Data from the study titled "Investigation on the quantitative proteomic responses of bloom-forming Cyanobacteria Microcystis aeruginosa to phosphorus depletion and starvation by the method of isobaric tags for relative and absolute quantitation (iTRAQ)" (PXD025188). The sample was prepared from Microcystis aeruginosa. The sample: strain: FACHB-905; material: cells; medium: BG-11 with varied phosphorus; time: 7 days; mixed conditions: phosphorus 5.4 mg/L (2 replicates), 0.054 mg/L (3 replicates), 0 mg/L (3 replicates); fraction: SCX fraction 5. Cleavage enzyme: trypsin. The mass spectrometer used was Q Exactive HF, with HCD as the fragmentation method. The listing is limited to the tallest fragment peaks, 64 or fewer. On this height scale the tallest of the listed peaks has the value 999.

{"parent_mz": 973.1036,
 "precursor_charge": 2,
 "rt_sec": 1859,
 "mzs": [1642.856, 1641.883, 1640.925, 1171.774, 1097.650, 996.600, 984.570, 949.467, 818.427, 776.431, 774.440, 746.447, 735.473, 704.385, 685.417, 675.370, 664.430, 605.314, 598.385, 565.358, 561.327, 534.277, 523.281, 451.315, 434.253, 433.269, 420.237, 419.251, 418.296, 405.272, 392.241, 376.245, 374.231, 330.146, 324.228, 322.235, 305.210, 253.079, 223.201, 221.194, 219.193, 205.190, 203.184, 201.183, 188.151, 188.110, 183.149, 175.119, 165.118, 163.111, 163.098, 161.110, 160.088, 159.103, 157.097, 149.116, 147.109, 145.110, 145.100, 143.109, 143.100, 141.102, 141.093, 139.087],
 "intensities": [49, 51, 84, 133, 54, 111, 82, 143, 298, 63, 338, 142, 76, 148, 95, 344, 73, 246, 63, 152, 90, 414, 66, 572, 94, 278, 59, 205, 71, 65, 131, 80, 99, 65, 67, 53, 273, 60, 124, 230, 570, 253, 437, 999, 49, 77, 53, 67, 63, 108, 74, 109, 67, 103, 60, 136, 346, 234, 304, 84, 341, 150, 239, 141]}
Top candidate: (+304.21)-QQNVPILLAVNK(+304.21)
Assignment confidence: high
Chemical formula: C74[13C]14H153N23[15N]2O23 | Calculated mass: 1944.1982 Da | Error: -2.8 ppm | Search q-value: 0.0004 | Observed mass: 1944.193 Da
Peak labels: 305.210 [whole tag] | 324.228 [internal-PIL] | 405.272 [a1] | 433.269 [b1] | 451.315 [y1] | 561.327 [b2] | 565.358 [y2] | 664.430 [y3] | 675.370 [b3] | 735.473 [y4] | 746.447 [a4] | 774.440 [b4] | 984.570 [b6] | 1097.650 [b7] | 1171.774 [y8]